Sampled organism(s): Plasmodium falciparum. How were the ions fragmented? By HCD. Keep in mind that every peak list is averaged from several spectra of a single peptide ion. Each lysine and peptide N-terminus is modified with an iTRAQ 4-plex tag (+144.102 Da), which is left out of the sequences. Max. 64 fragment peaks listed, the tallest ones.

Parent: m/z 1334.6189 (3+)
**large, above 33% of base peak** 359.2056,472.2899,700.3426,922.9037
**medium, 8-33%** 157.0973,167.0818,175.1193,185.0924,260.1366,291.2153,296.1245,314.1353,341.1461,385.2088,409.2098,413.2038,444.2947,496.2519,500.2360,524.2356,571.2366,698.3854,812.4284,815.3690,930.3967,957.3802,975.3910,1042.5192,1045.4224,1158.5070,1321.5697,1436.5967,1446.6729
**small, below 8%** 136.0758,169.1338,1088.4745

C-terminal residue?
R, arginine.

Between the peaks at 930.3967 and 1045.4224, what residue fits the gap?
Subtraction gives 115.0257, which matches the residue mass of aspartate (D) (115.0269).

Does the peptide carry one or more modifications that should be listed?
Nope.

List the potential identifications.
DVIPENTESTTDLVPSEVSPPVDDYLDDDGFSSFR, probability 99%

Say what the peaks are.
136.08 (imm. Y), 157.10 (internal PS-CO), 167.08 (internal PS-H2O), 175.12 (y1+), 185.09 (internal PS), 260.14 (b1+), 296.12 (internal PSE-H2O), 314.14 (internal PSE), 341.15 (internal PEN), 359.21 (b2+), 409.21 (internal PPVD), 413.20 (internal VPSE), 444.29 (a3+), 472.29 (b3+), 496.25 (y4+), 500.24 (internal PSEVS), 524.24 (internal PPVDD), 571.24 (internal PENTE), 698.39 (b5+), 700.34 (y6+), 812.43 (b6+), 815.37 (y7+), 922.90 (y16++), 930.40 (y8+), 1042.52 (b8+), 1045.42 (y9+), 1158.51 (y10+), 1321.57 (y11+), 1436.60 (y12+), 1446.67 (b12+)

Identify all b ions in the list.
b1, b2, b3, b5, b6, b8 and b12.

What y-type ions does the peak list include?
y1, y4, y6, y7, y8, y9, y10, y11, y12 and y16.

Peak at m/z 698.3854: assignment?
The peak at m/z 698.3854 is assigned to b5+, which represents the first 5 residues (DVIPE), charge 1+.